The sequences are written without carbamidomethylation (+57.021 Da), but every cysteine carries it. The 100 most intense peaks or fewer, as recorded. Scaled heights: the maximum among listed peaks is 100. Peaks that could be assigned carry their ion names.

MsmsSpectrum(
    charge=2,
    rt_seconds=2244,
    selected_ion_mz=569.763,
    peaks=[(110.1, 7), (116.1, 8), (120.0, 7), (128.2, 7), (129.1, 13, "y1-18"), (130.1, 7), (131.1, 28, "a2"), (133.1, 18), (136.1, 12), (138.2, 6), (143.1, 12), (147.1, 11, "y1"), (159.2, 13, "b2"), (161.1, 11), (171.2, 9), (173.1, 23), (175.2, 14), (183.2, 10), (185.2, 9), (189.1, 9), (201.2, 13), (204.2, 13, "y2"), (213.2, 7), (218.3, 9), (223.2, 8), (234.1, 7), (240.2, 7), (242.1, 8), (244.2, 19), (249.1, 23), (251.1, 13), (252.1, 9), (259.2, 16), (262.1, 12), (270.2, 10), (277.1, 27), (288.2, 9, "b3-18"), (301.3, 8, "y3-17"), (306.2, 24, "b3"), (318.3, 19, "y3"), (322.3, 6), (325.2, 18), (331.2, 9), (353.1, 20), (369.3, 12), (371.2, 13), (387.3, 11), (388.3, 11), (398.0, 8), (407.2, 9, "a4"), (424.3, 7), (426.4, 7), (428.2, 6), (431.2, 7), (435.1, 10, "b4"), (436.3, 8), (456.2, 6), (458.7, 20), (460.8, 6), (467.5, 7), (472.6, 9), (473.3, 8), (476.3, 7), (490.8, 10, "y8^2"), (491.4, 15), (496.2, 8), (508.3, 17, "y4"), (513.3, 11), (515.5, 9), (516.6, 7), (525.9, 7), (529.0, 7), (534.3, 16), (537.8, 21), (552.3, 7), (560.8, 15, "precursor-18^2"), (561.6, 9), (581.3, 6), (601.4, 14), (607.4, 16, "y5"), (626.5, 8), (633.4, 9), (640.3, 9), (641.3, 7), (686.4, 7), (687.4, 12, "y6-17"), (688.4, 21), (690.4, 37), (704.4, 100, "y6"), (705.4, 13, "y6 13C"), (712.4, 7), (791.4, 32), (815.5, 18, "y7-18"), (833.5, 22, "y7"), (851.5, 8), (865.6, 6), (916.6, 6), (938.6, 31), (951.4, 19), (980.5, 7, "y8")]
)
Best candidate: SAM[+15.9949]EPVW[+3.9949]NGK, probability 90%
Molecular formula: C48H75N13O17S; Calculated mass: 1137.5125 Da; Explained intensity: 30%; Precursor neutral mass: 1137.511 Da; Residues whose order the peaks leave open: S1-A2

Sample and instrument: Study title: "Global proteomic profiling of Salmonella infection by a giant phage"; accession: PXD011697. Conditions of this sample: organism: Salmonella enterica serovar Typhimurium; material: cells; medium: M9CA medium with glucose. Proteins were subjected to digestion with trypsin. What were the spectra measured on? Orbitrap Fusion Lumos. The fragment scans are low resolution (about ±0.5 m/z).